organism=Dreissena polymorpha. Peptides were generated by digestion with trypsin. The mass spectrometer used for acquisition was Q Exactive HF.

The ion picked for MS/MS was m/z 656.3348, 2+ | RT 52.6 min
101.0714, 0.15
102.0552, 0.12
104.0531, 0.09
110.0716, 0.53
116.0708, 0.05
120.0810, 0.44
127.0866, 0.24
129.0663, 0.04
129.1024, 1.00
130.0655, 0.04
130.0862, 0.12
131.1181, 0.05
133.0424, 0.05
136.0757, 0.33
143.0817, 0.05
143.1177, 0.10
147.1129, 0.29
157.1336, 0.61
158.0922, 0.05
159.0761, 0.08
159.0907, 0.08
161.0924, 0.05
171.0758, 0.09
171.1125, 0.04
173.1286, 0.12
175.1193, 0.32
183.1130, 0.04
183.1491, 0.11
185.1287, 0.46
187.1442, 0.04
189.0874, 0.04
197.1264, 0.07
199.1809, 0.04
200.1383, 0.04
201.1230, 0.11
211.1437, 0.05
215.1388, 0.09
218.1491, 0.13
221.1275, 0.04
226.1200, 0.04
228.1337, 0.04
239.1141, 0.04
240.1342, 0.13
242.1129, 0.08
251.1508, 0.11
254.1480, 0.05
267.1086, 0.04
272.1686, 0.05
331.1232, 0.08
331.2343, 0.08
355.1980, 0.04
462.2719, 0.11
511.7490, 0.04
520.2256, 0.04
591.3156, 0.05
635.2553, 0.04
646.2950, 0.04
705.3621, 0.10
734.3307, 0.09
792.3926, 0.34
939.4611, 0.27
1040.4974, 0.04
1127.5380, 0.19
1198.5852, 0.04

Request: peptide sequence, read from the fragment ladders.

The 2+ precursor ion, m/z 656.3348, has neutral mass 1310.655 Da.

The y ions, taken from the C-terminus, build up from water plus a proton (19.018):
y1 147.1129: +128.0951 = K
y2 218.1491: +71.0362 = A
y3 331.2343: +113.0852 = L/I
y4 462.2719: +131.0376 = M
y5 591.3156: +129.0437 = E
y6 705.3621: +114.0465 = N
y7 792.3926: +87.0305 = S
y8 939.4611: +147.0685 = F
y9 1040.4974: +101.0363 = T
y10 1127.5380: +87.0406 = S
y11 1198.5852: +71.0472 = A
Step from the last y ion to MH+: 113.08 = L/I

The assignment is LASTFSNEMLAK, and calculation gives its mass as 1310.654 Da. The mass differences alone cannot distinguish L from I.

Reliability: firm
Assigned peaks: 102.0552 is immonium E, 104.0531 is immonium M, 120.0810 is immonium F, 129.1024 is y1-H2O, 130.0862 is y1-NH3, 147.1129 is y1, 157.1336 is a2, 159.0761 is int AS, 161.0924 is int ST-CO, 171.0758 is int ST-H2O, 185.1287 is b2, 189.0874 is int ST, 200.1383 is y2-H2O, 201.1230 is y2-NH3, 218.1491 is y2, 254.1480 is b3-H2O, 331.1232 is int SNE, 331.2343 is y3, 355.1980 is b4-H2O, 462.2719 is y4, 511.7490 is y9-H2O++, 591.3156 is y5, 705.3621 is y6, 792.3926 is y7, 939.4611 is y8, 1040.4974 is y9, 1127.5380 is y10, 1198.5852 is y11